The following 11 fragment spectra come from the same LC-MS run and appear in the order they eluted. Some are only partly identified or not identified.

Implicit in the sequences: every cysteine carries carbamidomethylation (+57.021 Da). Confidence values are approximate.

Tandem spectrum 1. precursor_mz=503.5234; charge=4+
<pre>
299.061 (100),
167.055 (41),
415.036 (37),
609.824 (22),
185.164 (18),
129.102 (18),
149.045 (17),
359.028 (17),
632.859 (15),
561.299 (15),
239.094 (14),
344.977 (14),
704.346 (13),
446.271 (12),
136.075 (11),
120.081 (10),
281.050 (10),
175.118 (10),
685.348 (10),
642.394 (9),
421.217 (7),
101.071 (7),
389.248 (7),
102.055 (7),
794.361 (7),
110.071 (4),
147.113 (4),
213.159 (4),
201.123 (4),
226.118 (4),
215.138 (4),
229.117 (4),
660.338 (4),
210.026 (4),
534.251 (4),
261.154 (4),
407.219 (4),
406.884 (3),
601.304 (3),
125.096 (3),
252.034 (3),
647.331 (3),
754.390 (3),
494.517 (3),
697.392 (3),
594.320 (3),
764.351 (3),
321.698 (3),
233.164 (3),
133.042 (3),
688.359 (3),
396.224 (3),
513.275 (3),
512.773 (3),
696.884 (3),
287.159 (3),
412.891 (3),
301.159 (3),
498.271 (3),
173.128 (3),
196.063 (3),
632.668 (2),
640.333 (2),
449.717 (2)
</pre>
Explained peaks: [(632.859, "y12++"), (446.271, "y4"), (136.075, "imm Y"), (175.118, "y1"), (685.348, "b12++"), (642.394, "y6"), (421.217, "b3"), (101.071, "imm Q"), (601.304, "b5-H2O"), (697.392, "y13++ isotope"), (321.698, "y6++"), (696.884, "y13++"), (301.159, "b5-H2O++")]
Top candidate: TRYPTQSGRPPQPVLASR - probable, 90%
Cleavages seen: 6 of 17
Source protein: ATP-dependent RNA helicase DDX24 (Ddx24, Q9ESV0)

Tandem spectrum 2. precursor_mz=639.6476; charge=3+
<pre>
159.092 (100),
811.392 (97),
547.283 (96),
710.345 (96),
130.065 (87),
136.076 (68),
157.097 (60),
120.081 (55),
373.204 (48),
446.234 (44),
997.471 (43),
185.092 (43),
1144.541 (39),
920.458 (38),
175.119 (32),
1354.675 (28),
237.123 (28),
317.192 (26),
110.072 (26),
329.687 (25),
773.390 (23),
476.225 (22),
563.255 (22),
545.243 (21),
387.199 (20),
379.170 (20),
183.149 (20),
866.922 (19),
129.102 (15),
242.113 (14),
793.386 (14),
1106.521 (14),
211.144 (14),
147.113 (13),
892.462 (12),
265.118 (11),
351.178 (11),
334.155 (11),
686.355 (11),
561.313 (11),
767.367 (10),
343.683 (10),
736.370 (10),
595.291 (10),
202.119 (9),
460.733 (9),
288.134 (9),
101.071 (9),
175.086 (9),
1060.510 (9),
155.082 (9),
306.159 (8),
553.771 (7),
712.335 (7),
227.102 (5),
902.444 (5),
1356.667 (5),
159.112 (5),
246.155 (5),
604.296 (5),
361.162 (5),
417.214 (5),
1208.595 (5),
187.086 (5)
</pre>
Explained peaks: [(159.092, "imm W"), (811.392, "y7"), (547.283, "y5"), (710.345, "y6"), (136.076, "imm Y"), (157.097, "a2"), (120.081, "imm F"), (446.234, "y4"), (997.471, "y8"), (185.092, "b2"), (1144.541, "y9"), (920.458, "b9"), (175.119, "y1"), (1354.675, "y11"), (237.123, "int. TY-CO"), (317.192, "y3"), (110.072, "imm H"), (773.390, "b8"), (476.225, "int. PGPSH"), (563.255, "b6"), (545.243, "b6-H2O"), (387.199, "b8++"), (379.170, "int. GPSH"), (183.149, "int. PI-CO"), (866.922, "y15++"), (242.113, "b3"), (793.386, "y7-H2O"), (211.144, "int. PI"), (892.462, "a9"), (265.118, "int. TY"), (334.155, "int. FW"), (595.291, "b11-H2O++"), (460.733, "b9++"), (288.134, "int. WT"), (155.082, "int. PG"), (306.159, "int. FW-CO"), (553.771, "b10++"), (902.444, "b9-H2O"), (246.155, "y2"), (604.296, "b11++")]
Top candidate: SPGPSHPIFWTYTEAAR - secure, 99%
Cleavages seen: 12 of 16

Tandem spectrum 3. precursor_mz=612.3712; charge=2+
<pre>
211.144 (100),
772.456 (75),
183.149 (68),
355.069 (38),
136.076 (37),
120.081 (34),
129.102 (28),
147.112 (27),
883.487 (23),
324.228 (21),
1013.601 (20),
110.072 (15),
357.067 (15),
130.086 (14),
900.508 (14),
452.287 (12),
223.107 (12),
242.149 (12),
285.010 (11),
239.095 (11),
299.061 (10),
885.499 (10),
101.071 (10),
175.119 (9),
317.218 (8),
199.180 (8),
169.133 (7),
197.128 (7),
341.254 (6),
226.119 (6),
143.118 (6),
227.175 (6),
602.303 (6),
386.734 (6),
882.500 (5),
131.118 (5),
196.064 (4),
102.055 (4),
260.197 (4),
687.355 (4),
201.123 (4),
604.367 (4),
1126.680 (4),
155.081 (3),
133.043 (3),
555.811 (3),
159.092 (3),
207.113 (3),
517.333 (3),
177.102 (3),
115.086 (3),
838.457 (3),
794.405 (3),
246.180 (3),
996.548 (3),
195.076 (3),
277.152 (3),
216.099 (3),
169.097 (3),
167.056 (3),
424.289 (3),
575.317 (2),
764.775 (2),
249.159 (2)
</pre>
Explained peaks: [(211.144, "b2"), (772.456, "y8"), (183.149, "a2"), (129.102, "y1-H2O"), (147.112, "y1"), (883.487, "y9-NH3"), (324.228, "b3"), (1013.601, "y10"), (130.086, "y1-NH3"), (900.508, "y9"), (452.287, "b4"), (242.149, "int. IQ"), (101.071, "imm Q"), (317.218, "y3"), (199.180, "int. LI-CO"), (226.119, "int. QP"), (227.175, "int. LI"), (386.734, "y8++"), (882.500, "y9-H2O"), (260.197, "y2"), (201.123, "int. SL"), (604.367, "y6"), (1126.680, "y11"), (517.333, "y5"), (169.097, "int. PA"), (424.289, "a4")]
Top candidate: PLIQPASSLGLK - probable, 90%
Cleavages seen: 9 of 11

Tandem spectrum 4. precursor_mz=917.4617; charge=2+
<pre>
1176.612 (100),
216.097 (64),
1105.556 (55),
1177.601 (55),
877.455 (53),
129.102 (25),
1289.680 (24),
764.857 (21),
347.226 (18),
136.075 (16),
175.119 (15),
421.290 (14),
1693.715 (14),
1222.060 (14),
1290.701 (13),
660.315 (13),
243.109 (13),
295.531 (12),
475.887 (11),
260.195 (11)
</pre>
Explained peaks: [(1176.612, "y11"), (216.097, "b2"), (1105.556, "y10"), (877.455, "y8"), (129.102, "y1-H2O"), (1289.680, "y12"), (347.226, "y3"), (243.109, "int. NQ"), (260.195, "y2")]
Top candidate: NTSNQLADLSSQVESIK - probable, 90%
Cleavages seen: 7 of 16
Source protein: Methylcytosine dioxygenase TET1 (Tet1, Q3URK3)

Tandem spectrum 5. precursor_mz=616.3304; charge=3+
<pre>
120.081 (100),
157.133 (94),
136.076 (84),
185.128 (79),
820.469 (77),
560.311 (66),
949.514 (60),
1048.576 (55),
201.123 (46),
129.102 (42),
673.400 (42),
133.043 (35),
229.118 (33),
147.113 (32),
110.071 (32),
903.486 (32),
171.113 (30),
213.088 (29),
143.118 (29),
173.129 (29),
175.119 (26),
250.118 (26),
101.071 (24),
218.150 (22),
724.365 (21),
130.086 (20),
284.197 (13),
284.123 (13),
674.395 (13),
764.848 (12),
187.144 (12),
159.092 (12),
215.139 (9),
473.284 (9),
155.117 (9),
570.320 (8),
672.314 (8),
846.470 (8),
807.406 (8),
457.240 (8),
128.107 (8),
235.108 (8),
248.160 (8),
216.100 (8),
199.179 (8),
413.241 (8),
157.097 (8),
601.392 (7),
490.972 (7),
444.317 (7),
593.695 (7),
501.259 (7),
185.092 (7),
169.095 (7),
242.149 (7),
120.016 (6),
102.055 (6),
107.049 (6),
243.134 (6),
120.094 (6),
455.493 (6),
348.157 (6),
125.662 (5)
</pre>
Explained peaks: [(201.123, "y2-NH3"), (129.102, "y1-H2O"), (133.043, "imm C(cam)"), (147.113, "y1"), (903.486, "y8"), (171.113, "b2"), (143.118, "a2"), (101.071, "imm Q"), (218.150, "y2"), (130.086, "y1-NH3"), (570.320, "b6"), (846.470, "y7"), (457.240, "b5"), (444.317, "y4"), (242.149, "b3"), (102.055, "imm E")]
Top candidate: VAASQLTCLGCLELIAK - secure, 99%
Cleavages seen: 9 of 16
Source protein: UDP-N-acetylglucosamine--peptide N-acetylglucosaminyltransferase 110 kDa subunit (Ogt, Q8CGY8)

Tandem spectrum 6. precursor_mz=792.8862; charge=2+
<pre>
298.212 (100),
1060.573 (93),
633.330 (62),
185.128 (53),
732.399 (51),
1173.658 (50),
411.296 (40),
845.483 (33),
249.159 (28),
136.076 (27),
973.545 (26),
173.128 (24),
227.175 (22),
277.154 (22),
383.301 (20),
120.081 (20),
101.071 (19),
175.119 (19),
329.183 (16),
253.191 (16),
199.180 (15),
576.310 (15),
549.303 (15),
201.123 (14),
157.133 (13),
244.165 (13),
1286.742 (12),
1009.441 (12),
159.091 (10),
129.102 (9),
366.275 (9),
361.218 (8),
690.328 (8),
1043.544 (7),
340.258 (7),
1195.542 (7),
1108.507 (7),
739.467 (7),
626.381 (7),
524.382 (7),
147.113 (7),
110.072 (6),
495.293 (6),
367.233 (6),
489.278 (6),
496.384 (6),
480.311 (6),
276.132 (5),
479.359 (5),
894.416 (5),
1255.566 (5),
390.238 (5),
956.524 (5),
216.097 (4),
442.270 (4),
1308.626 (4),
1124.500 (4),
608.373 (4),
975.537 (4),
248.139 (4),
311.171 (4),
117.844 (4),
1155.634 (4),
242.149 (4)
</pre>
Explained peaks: [(249.159, "a2"), (136.076, "imm Y"), (277.154, "b2"), (244.165, "y2"), (159.091, "imm W"), (129.102, "y1-H2O"), (1195.542, "y9"), (147.113, "y1"), (390.238, "b3"), (1308.626, "y10"), (1124.500, "y8")]
Top candidate: YLLAEYCEWLPK - probable, 90%
Cleavages seen: 5 of 11
Source protein: DEAH (Asp-Glu-Ala-His) box polypeptide 37 (Dhx37, Q6NZL1)
Apparently also in the isolation window: LALLLSQLVGSQSVR, charge 2, m/z 792.48; its peaks: y1 175.119, b2 185.128, b3 298.212, y3 361.218, b4 411.296, y4 489.278, b5 524.382, y5 576.310, y6 633.330, y7 732.399, b7 739.467, y8 845.483, y9 973.545, y10 1060.573, y11 1173.658, y12 1286.742

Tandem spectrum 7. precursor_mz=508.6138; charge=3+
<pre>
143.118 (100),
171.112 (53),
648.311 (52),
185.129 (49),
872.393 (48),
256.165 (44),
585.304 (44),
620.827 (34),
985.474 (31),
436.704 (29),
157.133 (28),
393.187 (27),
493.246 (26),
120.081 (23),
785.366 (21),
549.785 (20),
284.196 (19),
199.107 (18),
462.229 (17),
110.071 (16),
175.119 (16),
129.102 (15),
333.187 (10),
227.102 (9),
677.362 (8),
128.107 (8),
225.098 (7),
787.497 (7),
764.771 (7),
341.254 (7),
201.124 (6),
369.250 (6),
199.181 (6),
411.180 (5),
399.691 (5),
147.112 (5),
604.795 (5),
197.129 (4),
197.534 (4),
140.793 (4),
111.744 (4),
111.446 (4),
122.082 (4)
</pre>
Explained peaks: [(143.118, "a2"), (171.112, "b2"), (648.311, "y5"), (185.129, "int. LA"), (872.393, "y7"), (256.165, "int. LAA"), (585.304, "y10++"), (620.827, "y11++"), (985.474, "y8"), (436.704, "y7++"), (157.133, "int. LA-CO"), (393.187, "y6++"), (493.246, "y8++"), (785.366, "y6"), (549.785, "y9++"), (284.196, "b3"), (462.229, "y4"), (110.071, "imm H"), (175.119, "y1"), (333.187, "y3"), (677.362, "y12++"), (225.098, "int. SH"), (201.124, "int. LS"), (369.250, "int. LLAA")]
Top candidate: GLLAALLSHWEASR - secure, 99%
Cleavages seen: 11 of 13
Source protein: Integrator complex subunit 5 (Ints5, Q8CHT3)

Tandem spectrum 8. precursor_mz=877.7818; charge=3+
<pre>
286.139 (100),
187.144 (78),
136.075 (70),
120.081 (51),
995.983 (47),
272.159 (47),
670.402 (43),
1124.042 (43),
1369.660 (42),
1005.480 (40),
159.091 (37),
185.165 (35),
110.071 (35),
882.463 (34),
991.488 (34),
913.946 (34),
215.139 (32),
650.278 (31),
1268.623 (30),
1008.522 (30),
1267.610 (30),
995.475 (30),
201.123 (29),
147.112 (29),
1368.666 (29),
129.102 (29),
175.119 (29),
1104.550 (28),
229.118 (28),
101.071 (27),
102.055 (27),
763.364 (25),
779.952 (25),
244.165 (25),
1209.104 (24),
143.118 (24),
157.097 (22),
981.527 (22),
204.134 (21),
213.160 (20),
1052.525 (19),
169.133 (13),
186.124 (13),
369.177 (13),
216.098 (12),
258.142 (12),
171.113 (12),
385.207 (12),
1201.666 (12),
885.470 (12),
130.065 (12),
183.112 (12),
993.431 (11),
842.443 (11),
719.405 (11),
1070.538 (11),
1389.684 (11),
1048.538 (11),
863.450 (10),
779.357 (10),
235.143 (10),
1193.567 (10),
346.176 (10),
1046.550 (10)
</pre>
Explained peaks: [(187.144, "a2"), (136.075, "imm Y"), (995.983, "y17++ isotope"), (272.159, "b3"), (670.402, "y5"), (1124.042, "y20++"), (913.946, "y16++"), (215.139, "b2"), (995.475, "y17++"), (175.119, "y1"), (102.055, "imm E"), (244.165, "a3"), (1209.104, "y22++"), (258.142, "int. LGS"), (842.443, "y7")]
Top candidate: TLGLGSLYGENDLLDLDGDPLRER - probable, 90%
Cleavages seen: 8 of 23
Source protein: Rho guanine nucleotide exchange factor 11 (Arhgef11, Q68FM7)
Apparently also in the isolation window: VGEVTYVELLMDAEGK, charge 2, m/z 876.94; its peaks: y1 147.112, b2 157.097, y2 204.134, b3 286.139, b4 385.207, y6 650.278, y7 763.364, y10 1104.550, y12 1368.666

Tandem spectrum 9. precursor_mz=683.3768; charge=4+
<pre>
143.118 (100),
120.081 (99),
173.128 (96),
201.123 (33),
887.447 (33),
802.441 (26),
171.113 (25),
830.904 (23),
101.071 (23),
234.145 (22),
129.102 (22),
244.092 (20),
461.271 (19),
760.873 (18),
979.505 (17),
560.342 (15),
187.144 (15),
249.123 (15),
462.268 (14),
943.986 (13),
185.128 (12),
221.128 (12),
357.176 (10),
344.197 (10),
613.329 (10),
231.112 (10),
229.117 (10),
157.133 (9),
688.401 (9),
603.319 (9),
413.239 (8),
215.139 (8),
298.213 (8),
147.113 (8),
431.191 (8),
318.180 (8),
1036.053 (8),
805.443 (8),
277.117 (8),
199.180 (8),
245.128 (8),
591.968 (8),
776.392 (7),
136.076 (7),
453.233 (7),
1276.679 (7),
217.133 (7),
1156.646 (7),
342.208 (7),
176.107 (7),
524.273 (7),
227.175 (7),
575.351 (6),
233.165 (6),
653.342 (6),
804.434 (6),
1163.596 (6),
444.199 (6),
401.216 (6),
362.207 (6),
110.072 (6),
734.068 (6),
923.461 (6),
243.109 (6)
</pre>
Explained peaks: [(143.118, "a2"), (120.081, "imm F"), (802.441, "y7"), (171.113, "b2"), (101.071, "imm Q"), (234.145, "y2"), (129.102, "y1-H2O"), (461.271, "y4"), (560.342, "y5"), (344.197, "int. LFT-H2O"), (688.401, "y6"), (147.113, "y1"), (431.191, "int. PFAD"), (318.180, "b3"), (1156.646, "b11"), (401.216, "b4-H2O"), (362.207, "int. LFT"), (110.072, "imm H")]
Top candidate: GLFTLFAGHLVKPFADTLNQVNISK - probable, 90%
Cleavages seen: 9 of 24
Source protein: HEAT repeat-containing protein 1 (Heatr1, G3X9B1)

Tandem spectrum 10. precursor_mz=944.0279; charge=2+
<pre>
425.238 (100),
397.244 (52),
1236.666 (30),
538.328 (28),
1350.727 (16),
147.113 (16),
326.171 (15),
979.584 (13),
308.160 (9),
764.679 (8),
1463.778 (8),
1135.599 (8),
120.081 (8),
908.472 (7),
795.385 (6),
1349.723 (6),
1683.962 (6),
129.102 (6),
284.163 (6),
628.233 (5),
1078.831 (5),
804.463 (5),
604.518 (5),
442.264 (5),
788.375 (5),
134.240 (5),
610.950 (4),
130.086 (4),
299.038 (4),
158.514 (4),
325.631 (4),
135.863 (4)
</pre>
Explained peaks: [(425.238, "b4"), (397.244, "a4"), (538.328, "b5"), (147.113, "y1"), (326.171, "b3"), (979.584, "b9"), (308.160, "b3-H2O"), (1135.599, "y9"), (908.472, "y7"), (795.385, "y6"), (1349.723, "y11"), (129.102, "y1-H2O"), (442.264, "int. LLTN"), (130.086, "y1-NH3")]
Top candidate: [-17.0265]-QTLVLLTNLLQEEYVK - secure, 99%
Cleavages seen: 7 of 15
Source protein: Condensin-2 complex subunit D3 (Ncapd3, Q6ZQK0)

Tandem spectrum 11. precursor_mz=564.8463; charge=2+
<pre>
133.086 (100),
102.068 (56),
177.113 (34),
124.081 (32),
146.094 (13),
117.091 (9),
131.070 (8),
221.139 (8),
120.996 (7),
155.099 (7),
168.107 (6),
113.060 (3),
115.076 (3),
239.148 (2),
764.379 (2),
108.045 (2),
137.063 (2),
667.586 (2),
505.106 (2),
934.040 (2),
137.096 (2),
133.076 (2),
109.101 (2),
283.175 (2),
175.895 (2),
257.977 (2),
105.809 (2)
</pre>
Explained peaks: [(283.175, "b3")]
Top candidate: KPGIVSPFKR - uncertain, 55%

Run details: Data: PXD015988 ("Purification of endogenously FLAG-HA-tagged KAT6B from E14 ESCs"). This one is from Mus musculus. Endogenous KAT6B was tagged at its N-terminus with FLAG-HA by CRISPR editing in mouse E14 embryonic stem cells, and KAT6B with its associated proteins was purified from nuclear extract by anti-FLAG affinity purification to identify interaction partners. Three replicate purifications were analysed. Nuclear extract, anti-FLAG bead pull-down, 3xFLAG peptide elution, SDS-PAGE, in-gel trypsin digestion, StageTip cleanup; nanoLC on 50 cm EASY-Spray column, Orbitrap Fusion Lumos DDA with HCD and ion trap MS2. Sample conditions: strain: E14 embryonic stem cells; material: nuclear extract; genotype: endogenous N-terminal FLAG-HA-tagged Kat6b; treatment: FLAG affinity purification, bait KAT6B; extract: anti-FLAG pull-down eluate, in-gel trypsin digest. Proteolysis was carried out with trypsin. The peptide ions were fragmented by HCD; the mass spectrometer was Orbitrap Fusion Lumos.